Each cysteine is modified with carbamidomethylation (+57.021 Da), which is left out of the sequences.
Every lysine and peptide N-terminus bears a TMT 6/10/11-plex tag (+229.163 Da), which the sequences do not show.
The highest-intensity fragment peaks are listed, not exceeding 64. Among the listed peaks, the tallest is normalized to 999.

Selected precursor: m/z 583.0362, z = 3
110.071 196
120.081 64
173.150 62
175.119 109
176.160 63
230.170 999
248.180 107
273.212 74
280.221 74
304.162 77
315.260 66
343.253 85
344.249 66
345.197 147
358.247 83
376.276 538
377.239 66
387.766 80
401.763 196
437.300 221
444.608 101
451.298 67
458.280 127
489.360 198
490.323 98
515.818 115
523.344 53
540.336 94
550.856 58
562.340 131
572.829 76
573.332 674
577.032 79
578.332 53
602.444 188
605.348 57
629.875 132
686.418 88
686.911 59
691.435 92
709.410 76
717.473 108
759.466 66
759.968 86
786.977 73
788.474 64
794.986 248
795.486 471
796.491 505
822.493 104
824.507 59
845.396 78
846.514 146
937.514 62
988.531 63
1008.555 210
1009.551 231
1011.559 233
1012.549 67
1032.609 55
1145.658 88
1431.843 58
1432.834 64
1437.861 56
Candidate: KQSVEDILK
Assignment confidence: very strong, 99%
Runners-up: none found
PTMs: only the fixed ones
Calculated mass: 1746.0860 Da
Precursor mass error: +0.5 ppm
Bond coverage: 7 of 8
Protein match: Phosphoglucomutase-1 (Pgm1, A0ABZ3NNE4)
Species: Rattus norvegicus
Observed mass: 1746.087 Da
Assigned peaks: 376.276: y1; 489.360: y2; 602.444: y3; 717.473: y4; 846.514: y5; 1032.609: y7; 358.247: b2++; 401.763: b3++; 451.298: b4++; 515.818: b5++; 1145.658: b6; 573.332: b6++; 629.875: b7++; 686.418: b8++; 577.032: prec-H2O+++; 230.170: intact tag

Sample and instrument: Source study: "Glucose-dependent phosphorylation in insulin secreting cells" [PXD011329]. The sample was prepared from Rattus norvegicus. Sample details: strain: INS-1E; material: cell lysate; medium: Krebs-Ringer bicarbonate HEPES buffer; multiplexed conditions: high glucose 16.7 mM and low glucose 2.5 mM at 5, 30 and 60 min. Proteolytic enzyme: trypsin. Instrument used: LTQ Orbitrap Elite.